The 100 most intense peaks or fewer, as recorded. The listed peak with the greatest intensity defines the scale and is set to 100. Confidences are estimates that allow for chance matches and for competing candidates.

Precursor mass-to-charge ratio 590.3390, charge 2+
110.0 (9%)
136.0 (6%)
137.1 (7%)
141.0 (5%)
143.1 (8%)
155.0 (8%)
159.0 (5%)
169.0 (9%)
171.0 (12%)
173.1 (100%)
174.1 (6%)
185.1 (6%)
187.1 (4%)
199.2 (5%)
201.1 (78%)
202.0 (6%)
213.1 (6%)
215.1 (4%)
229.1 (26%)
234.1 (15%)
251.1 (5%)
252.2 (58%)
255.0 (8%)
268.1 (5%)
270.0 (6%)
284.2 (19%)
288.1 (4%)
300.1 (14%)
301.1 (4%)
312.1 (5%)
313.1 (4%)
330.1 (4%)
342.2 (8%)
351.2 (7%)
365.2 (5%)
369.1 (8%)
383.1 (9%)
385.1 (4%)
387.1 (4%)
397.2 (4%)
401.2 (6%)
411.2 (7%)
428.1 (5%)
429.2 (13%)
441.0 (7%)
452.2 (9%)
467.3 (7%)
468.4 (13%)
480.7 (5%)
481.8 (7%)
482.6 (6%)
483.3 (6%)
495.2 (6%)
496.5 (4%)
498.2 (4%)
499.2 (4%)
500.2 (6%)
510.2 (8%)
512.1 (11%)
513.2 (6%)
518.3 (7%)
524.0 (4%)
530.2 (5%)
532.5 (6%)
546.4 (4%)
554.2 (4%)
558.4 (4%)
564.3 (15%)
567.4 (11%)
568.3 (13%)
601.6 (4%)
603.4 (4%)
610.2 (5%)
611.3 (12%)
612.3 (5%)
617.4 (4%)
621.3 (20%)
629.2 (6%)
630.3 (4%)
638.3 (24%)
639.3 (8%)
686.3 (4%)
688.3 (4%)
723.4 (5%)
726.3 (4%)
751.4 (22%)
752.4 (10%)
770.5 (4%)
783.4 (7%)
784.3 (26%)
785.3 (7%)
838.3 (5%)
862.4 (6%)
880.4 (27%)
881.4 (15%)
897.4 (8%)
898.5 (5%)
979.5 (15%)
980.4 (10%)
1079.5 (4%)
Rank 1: SLVEIADTVPK[Label:13C(6)15N(2)], probability 0.99
Chemical formula: C46[13C]6H90N10[15N]2O18 | Calculated mass: 1178.6638 Da | Error: -0.3 ppm | Intensity explained: 51% | Backbone bonds with an ion: 9 of 10 | Order not fixed by the main ion series: S1-L2
Assignments: 137.1: y1-H2O+, 155.0: y1+, 173.1: a2+, 201.1: b2+, 234.1: y2-H2O+, 252.2: y2+, 284.2: y5++, 300.1: b3+, 351.2: y3+, 401.2: a4+, 411.2: b4-H2O+, 429.2: b4+, 452.2: y4+, 567.4: y5+, 621.3: y6-NH3+, 638.3: y6+, 639.3: y6+ iso1, 751.4: y7+, 752.4: y7+ iso1, 862.4: y8-H2O+, 880.4: y8+, 881.4: y8+ iso1, 979.5: y9+, 980.4: y9+ iso1

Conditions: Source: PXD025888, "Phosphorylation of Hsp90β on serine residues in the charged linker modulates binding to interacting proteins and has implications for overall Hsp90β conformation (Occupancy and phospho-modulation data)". Sample: Homo sapiens. Which instrument? Orbitrap Fusion. Fragment tolerance: 0.5 m/z.